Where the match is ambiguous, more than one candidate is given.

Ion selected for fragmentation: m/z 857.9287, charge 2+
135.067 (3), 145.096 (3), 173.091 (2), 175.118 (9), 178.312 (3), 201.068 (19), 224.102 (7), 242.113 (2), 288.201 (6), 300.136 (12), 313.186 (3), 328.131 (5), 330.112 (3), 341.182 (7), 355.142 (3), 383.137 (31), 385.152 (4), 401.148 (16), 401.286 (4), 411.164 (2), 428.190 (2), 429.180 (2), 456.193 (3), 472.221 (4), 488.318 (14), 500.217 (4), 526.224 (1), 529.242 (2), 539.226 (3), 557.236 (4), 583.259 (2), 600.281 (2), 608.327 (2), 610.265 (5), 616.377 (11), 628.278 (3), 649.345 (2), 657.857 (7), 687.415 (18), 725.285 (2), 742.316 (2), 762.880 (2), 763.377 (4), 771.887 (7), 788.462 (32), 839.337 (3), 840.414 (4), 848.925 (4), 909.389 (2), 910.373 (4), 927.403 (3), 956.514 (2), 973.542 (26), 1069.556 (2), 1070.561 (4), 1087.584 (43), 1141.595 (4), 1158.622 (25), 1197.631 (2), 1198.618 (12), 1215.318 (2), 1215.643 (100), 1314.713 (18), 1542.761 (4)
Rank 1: ATC(nem)VGANNATAQSLLR
Reliability: firm
Competing matches: nothing close
Calculated mass: 1713.8468 Da
Error: -2.3 ppm
Intensity explained: 89%
Backbone bonds with an ion: 13 of 15
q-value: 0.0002
Stretches of unproven order: A1-T2, N8-A9
Fragment annotation: 175.12: y1, 288.20: y2, 401.29: y3, 488.32: y4, 616.38: y5, 687.42: y6, 788.46: y7, 973.54: y9, 1087.58: y10, 1158.62: y11, 1215.64: y12, 608.33: y12^2, 1314.71: y13, 657.86: y13^2, 1542.76: y14, 771.89: y14^2, 173.09: b2, 401.15: b3, 500.22: b4, 557.24: b5, 628.28: b6, 742.32: b7, 927.40: b9, 956.51: y9-NH3, 1070.56: y10-NH3, 1141.60: y11-NH3, 1197.63: y12-H2O, 1198.62: y12-NH3, 649.35: y13-NH3^2, 762.88: y14-H2O^2, 763.38: y14-NH3^2, 383.14: b3-H2O, 539.23: b5-H2O, 610.27: b6-H2O, 725.29: b7-NH3, 839.34: b8-NH3, 909.39: b9-H2O, 910.37: b9-NH3, 145.10: a2, 472.22: a4, 529.24: a5, 600.28: a6, 848.93: prec-H2O^2, 300.14: internal-C(nem)V-CO, 328.13: internal-C(nem)V, 330.11: internal-TC(nem), 385.15: internal-C(nem)VG, 429.18: internal-TC(nem)V, 456.19: internal-C(nem)VGA

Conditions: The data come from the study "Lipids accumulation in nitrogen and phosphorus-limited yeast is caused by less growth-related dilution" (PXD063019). The study's record names Yarrowia lipolytica and Rhodotorula toruloides. Sample details: strain: IFO0880; material: cells; method: label-free data-dependent acquisition, Orbitrap Fusion Lumos. The peptides come from proteins digested with trypsin. Ions fragmented via HCD.